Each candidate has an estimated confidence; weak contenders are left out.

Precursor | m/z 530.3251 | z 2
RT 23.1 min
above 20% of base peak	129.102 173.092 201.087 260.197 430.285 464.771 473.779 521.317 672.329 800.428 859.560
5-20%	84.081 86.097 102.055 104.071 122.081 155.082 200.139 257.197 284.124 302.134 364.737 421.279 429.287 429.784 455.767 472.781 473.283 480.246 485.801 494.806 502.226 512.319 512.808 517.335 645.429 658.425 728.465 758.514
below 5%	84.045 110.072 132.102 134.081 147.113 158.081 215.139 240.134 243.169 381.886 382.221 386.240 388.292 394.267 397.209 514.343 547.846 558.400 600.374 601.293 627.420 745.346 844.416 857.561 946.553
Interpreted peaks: 132.102 = y1; 260.197 = y2; 517.335 = y4; 645.429 = y5; 758.514 = y6; 859.560 = y7; 430.285 = y7^2+; 494.806 = y8^2+; 201.087 = b2; 302.134 = b3; 243.169 = y2-17; 627.420 = y5-18; 421.279 = y7-18^2+; 485.801 = y8-18^2+; 284.124 = b3-18; 397.209 = b4-18; 455.767 = b8-18^2+; 173.092 = a2; 521.317 = p-18^2+; 215.139 = int(TL); 257.197 = int(KK); 386.240 = int(KKE); 84.045 = immonium E-18; 84.081 = immonium K-17; 86.097 = immonium L/I; 102.055 = immonium E
Shortlist:
1) AETLKKEKL	98%
Formula: C47H86N12O15 | Precursor mass error: +2.0 ppm | Bonds covered: 7 of 8 | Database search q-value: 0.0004 | Taxon: Homo sapiens

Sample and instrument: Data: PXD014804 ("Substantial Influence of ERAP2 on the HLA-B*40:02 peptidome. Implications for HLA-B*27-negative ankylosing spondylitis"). Sample from Homo sapiens. Experimental condition: strain: HMy2.C1R transfected with HLA-B*40:02; material: B lymphoblastoid cells; extract: HLA class I-bound peptides (W6/32 immunoaffinity, acid elution). Take into account that no protease digestion was applied to these peptides. MS/MS on Q Exactive, fragmentation by HCD.